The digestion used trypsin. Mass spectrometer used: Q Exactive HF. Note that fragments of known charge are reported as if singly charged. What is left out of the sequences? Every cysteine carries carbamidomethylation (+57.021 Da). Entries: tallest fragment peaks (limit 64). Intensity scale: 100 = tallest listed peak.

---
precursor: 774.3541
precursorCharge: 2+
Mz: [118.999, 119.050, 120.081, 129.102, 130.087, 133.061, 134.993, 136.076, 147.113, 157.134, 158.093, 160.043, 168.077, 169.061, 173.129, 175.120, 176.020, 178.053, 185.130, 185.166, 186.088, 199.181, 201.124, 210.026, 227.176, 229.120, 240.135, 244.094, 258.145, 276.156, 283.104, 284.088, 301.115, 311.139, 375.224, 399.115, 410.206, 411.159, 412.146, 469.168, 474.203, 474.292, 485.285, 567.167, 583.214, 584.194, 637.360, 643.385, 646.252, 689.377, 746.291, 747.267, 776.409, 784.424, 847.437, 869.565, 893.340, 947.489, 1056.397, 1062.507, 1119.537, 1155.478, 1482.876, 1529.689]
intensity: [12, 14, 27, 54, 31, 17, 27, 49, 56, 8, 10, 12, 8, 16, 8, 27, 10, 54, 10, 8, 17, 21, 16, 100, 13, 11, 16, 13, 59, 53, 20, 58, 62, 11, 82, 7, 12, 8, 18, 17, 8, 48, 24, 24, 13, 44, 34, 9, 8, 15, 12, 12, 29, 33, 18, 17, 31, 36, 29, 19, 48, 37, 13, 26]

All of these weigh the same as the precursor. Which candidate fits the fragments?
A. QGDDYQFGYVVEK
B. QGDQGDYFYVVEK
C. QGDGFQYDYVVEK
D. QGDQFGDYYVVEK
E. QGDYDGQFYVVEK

B fits best.

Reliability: 99%
Fragment ions:
- 120.081: F immonium
- 129.102: y1-H2O
- 130.087: y1-NH3
- 136.076: Y immonium
- 147.113: y1
- 158.093: a2
- 168.077: b2-H2O
- 169.061: b2-NH3
- 186.088: b2
- 201.124: VE-CO internal
- 229.120: VE internal
- 244.094: DQ internal
- 258.145: y2-H2O
- 276.156: y2
- 283.104: b3-H2O
- 284.088: b3-NH3
- 301.115: b3
- 311.139: YF internal
- 375.224: y3
- 410.206: FYV internal
- 411.159: b4-H2O
- 412.146: b4-NH3
- 469.168: b5-NH3
- 474.203: YFY internal
- 474.292: y4
- 583.214: b6-H2O
- 584.194: b6-NH3
- 637.360: y5
- 784.424: y6
- 893.340: b8-H2O
- 947.489: y7
- 1062.507: y8
- 1119.537: y9
- 1155.478: b10-H2O